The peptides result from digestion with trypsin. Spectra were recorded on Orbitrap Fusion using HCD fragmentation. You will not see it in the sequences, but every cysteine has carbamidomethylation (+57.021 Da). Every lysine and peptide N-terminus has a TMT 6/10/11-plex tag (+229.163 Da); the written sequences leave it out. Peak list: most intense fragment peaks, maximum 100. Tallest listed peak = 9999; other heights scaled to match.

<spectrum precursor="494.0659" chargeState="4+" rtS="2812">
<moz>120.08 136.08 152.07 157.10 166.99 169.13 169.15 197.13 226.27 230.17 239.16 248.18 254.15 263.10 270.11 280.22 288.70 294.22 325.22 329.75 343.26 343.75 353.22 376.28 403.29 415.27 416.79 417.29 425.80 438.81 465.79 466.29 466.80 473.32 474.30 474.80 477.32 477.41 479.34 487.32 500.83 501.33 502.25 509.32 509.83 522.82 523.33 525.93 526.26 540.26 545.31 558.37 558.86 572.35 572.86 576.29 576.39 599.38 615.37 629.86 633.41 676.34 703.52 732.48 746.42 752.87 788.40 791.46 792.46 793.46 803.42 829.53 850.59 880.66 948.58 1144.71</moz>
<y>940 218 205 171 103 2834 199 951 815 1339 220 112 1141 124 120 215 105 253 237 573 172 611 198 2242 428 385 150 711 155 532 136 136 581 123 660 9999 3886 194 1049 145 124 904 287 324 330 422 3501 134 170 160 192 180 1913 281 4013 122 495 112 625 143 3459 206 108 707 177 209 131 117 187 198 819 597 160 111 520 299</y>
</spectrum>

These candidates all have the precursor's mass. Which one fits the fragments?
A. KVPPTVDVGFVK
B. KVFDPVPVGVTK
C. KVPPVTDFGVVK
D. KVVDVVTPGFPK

Which one? B, KVFDPVPVGVTK.

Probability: 0.99
Marked peaks: 120.08 -> imm F, 157.10 -> internal VG, 169.13 -> internal PV-CO, 197.13 -> internal PV, 230.17 -> whole tag, 239.16 -> y2²⁺, 254.15 -> internal PVG, 288.70 -> y3²⁺, 294.22 -> b1²⁺, 343.75 -> b2²⁺, 353.22 -> internal VPVG, 376.28 -> y1, 415.27 -> y6²⁺, 417.29 -> b3²⁺, 465.79 -> b4-H2O²⁺, 466.29 -> b4-H2O²⁺ iso1, 474.80 -> b4²⁺, 477.32 -> y2, 523.33 -> b5²⁺, 572.86 -> b6²⁺, 576.39 -> y3, 633.41 -> y4, 732.48 -> y5, 829.53 -> y6, 948.58 -> b4, 1144.71 -> b6